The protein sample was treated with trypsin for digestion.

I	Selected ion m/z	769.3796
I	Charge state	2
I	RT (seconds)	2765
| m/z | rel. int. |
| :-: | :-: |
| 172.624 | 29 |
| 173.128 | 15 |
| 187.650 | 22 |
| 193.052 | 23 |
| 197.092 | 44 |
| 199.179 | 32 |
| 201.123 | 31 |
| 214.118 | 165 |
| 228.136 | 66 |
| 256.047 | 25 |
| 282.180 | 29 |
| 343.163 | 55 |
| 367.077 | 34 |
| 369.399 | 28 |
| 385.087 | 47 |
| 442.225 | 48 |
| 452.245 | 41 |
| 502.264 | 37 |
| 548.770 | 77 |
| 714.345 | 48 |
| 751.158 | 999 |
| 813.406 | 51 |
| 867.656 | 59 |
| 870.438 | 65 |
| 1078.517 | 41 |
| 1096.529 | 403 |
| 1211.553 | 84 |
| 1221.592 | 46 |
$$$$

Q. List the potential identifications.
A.
#1 VNLDPEGVFDFSAK	0.99

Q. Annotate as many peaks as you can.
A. 452.25 (y4), 714.35 (y6), 813.41 (y7), 870.44 (y8), 1096.53 (y10), 548.77 (y10++), 1211.55 (y11), 214.12 (b2), 442.23 (b4), 201.12 (y2-NH3), 1078.52 (y10-H2O), 197.09 (b2-NH3), 343.16 (int(NLD))